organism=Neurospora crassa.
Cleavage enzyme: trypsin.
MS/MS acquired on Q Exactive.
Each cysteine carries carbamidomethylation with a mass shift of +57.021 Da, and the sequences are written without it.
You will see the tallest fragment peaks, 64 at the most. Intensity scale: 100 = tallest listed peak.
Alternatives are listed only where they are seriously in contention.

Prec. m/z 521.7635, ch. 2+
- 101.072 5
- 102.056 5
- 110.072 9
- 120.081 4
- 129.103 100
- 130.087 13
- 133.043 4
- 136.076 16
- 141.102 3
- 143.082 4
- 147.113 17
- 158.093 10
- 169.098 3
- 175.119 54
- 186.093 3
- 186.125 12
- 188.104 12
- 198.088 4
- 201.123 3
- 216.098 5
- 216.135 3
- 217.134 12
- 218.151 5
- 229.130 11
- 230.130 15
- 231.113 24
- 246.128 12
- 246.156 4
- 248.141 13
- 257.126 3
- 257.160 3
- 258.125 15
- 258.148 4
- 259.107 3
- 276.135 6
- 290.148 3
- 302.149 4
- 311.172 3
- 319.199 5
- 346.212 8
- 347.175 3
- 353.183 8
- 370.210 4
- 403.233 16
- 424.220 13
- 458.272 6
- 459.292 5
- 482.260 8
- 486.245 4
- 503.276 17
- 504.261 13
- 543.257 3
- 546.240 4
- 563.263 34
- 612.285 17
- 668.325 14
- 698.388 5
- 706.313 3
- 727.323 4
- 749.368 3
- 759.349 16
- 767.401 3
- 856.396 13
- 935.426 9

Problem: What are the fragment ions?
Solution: a1 (101.072) | imm E (102.056) | imm F (120.081) | y1-18 (129.103) | y1-17 (130.087) | imm Y (136.076) | y1 (147.113) | y2-17 (201.123) | y2 (218.151) | a2 (248.141) | b2-18 (258.125) | b2-17 (259.107) | b2 (276.135) | y3 (319.199) | y4 (482.260) | b5-18 (543.257) | y6 (668.325) | b6-18 (706.313) | y7 (767.401)

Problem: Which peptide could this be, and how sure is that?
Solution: {"QFVGEYTAK": "99%"}

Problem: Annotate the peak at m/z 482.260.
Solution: m/z 482.260 represents y4, namely the last 4 residues (YTAK), charge 1+.

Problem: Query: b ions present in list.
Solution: b2.

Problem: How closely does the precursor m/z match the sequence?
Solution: The deviation from the calculated m/z of 521.7638 is -0.6 ppm.

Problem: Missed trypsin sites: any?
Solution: None present.